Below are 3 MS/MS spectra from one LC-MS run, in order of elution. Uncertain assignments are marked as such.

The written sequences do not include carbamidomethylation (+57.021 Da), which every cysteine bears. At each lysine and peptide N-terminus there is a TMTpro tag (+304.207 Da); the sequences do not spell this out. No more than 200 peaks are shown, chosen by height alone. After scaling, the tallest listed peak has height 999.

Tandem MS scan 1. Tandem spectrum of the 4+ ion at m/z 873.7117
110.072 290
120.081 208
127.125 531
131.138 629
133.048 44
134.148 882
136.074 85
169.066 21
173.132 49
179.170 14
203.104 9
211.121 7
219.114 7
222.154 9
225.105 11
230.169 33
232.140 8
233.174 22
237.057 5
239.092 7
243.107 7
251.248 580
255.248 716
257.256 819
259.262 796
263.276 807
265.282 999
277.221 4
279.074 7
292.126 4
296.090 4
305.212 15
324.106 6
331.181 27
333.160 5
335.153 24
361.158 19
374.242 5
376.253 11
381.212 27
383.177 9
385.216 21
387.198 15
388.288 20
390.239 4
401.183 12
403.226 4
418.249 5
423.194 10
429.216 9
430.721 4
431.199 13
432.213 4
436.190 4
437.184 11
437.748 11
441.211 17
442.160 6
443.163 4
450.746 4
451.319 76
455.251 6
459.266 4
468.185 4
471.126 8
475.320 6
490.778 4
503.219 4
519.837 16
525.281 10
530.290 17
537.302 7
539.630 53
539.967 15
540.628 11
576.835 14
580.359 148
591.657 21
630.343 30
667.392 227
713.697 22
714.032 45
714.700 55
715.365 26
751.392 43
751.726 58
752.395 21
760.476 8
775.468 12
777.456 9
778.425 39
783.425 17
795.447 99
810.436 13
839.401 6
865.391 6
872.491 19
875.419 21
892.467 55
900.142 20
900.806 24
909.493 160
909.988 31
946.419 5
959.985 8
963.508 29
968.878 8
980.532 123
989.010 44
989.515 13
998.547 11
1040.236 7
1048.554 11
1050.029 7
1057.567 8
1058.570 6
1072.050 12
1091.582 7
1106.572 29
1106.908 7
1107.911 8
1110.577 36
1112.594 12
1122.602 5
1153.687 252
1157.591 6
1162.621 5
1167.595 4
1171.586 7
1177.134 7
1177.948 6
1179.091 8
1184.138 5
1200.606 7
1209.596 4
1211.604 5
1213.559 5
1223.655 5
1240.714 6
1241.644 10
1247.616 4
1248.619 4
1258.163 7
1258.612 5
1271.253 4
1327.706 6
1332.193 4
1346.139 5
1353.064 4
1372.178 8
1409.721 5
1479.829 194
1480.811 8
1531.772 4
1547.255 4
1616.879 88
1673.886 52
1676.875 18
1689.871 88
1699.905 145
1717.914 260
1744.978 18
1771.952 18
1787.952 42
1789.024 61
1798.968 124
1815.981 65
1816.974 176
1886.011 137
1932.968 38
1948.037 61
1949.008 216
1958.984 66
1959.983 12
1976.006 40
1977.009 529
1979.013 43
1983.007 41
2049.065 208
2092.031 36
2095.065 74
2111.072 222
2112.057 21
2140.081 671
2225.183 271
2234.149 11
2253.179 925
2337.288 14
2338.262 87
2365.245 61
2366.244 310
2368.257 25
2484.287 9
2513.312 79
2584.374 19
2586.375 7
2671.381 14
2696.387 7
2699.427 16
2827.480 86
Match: AVMKDPN[-17.0265]DH[+15.9949]TVCYLLFANQSEK
Certainty: doubtful, 30%
Close rivals: AVMKDP[+15.9949]N[-17.0265]DHTVCYLLFANQSEK [doubtful, 25%]; AVM[+15.9949]KDPN[-17.0265]DHTVCYLLFANQSEK [doubtful, 10%]; other [doubtful, 35%]
Localization is not certain.
Peak labels under the best match:
110.072 → immonium H
120.081 → immonium F
127.125 → tag reporter
131.138 → tag reporter
134.148 → tag reporter
136.074 → immonium Y
376.253 → b1
451.319 → y1
455.251 → y5(2+)
475.320 → b2
490.778 → y6(2+)
519.837 → b4(2+)
580.359 → y2
667.392 → y3
713.697 → b13(3+)
714.032 → b13(3+) M+1
751.392 → b14(3+)
751.726 → b14(3+) M+1
777.456 → y4-18
778.425 → y4-17
795.447 → y4
892.467 → y5-17
909.493 → y5
963.508 → y6-17
980.532 → y6
1110.577 → y7-17
1153.687 → b5
1223.655 → y8-17
1240.714 → y8
1676.875 → y11
1798.968 → b11-17
1815.981 → b11
1958.984 → b12-17
1959.983 → b12-17 M+1
1976.006 → b12
2234.149 → b14-18
2365.245 → b15

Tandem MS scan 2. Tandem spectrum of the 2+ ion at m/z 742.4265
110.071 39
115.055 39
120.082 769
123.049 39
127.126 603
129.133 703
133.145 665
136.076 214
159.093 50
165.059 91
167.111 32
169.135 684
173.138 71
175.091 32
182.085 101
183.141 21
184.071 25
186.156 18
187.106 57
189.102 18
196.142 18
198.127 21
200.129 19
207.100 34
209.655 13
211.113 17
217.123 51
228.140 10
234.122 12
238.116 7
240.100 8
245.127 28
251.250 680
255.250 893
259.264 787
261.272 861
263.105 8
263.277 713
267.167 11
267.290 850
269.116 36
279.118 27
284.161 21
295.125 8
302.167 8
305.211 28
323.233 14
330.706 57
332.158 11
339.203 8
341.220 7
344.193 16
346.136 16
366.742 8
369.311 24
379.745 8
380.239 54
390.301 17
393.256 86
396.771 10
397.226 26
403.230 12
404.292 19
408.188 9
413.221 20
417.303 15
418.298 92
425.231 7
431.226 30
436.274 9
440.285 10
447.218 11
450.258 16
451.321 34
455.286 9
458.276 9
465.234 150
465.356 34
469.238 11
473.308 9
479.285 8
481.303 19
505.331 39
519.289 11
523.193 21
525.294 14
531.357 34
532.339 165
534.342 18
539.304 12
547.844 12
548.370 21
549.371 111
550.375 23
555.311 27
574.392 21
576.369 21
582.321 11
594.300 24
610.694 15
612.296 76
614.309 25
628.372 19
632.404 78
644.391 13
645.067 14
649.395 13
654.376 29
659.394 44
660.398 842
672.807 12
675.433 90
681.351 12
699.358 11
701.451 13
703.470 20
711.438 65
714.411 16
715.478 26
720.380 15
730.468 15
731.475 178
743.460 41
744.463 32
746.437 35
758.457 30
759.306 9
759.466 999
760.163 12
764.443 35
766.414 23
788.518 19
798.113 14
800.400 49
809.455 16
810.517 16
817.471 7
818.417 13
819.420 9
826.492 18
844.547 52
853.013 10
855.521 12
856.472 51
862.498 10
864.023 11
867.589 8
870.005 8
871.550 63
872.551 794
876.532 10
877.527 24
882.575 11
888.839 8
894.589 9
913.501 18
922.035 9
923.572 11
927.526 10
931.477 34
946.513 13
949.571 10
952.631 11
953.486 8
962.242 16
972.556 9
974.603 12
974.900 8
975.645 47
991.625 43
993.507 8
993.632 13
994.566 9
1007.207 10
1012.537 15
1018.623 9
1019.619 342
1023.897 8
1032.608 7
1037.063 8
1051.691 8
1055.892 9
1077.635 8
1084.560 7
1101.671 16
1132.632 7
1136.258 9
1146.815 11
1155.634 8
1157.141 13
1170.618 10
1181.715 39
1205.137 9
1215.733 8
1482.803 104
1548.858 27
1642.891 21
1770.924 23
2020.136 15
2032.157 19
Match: LNQVIFPVSY
Certainty: confident, 99%
Peak labels:
120.082 → immonium F
127.126 → tag reporter
129.133 → tag reporter
133.145 → tag reporter
136.076 → immonium Y
269.116 → y2
284.161 → internal PVS
341.220 → internal QVI
390.301 → a1
418.298 → b1
431.226 → internal FPVS
447.218 → y4-18
465.234 → y4
532.339 → b2
612.296 → y5
632.404 → a3
660.398 → b3
731.475 → a4
759.466 → b4
855.521 → b5-17
872.551 → b5
991.625 → a6
1019.619 → b6
1215.733 → b8

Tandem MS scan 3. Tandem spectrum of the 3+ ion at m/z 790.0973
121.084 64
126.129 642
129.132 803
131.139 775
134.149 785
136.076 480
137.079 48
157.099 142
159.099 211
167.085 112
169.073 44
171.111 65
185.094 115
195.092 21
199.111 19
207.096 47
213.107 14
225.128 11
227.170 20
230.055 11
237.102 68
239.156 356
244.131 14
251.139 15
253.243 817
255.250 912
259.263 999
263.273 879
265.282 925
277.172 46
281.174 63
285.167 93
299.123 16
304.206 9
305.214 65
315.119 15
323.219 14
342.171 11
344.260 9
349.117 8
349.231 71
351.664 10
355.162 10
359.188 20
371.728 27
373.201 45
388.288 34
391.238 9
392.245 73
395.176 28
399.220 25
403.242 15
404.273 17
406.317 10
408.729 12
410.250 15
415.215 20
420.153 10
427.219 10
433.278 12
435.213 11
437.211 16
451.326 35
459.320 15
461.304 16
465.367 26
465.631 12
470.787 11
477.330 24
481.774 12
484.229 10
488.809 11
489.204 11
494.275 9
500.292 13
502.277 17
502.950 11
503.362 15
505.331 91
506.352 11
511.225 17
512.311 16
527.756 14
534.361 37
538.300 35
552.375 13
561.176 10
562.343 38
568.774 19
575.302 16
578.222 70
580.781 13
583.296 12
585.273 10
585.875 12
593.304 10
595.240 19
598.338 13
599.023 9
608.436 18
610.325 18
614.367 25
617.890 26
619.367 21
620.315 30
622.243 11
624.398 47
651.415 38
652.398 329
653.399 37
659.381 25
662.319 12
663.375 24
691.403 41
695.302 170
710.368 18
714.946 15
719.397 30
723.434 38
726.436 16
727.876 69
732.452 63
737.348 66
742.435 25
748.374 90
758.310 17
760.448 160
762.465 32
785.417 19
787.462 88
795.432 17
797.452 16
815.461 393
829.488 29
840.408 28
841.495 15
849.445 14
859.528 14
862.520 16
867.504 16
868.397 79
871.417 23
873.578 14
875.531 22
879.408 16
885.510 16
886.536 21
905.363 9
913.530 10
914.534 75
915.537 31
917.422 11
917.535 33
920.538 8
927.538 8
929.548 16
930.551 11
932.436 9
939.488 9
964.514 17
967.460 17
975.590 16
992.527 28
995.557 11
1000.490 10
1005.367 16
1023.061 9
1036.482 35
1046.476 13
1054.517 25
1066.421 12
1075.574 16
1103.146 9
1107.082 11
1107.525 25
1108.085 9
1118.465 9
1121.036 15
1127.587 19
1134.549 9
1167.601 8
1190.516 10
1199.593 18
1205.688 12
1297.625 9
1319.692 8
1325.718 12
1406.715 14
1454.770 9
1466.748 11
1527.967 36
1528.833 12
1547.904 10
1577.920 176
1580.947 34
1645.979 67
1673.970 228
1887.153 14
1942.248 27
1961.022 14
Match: SIFYVPETKPSMFDV
Certainty: confident, 99%
Peak labels:
126.129 → tag reporter
129.132 → tag reporter
131.139 → tag reporter
134.149 → tag reporter
136.076 → immonium Y
137.079 → immonium Y M+1
305.214 → tag ion
392.245 → b1
477.330 → a2
505.331 → b2
511.225 → y4
624.398 → a3
652.398 → b3
653.399 → b3 M+1
695.302 → y6
727.876 → y10(2+)
787.462 → a4
797.452 → b4-18
815.461 → b4
886.536 → a5
914.534 → b5
915.537 → b5 M+1
920.538 → b11-18(2+)
929.548 → b11(2+)
1127.587 → y7
1454.770 → y10
1645.979 → a9
1673.970 → b9

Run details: The biological material was derived from Cricetulus griseus. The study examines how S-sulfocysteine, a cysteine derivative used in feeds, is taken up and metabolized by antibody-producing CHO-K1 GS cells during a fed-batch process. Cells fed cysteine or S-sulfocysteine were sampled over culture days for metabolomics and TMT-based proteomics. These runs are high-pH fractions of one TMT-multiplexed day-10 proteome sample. Recorded for this sample: run type: fraction series; strain: CHO-K1 GS; material: cells; extract: tryptic peptides, high pH reversed-phase fraction; fraction: fraction 4. Digestion of the proteins employed trypsin. Instrument | timsTOF Pro.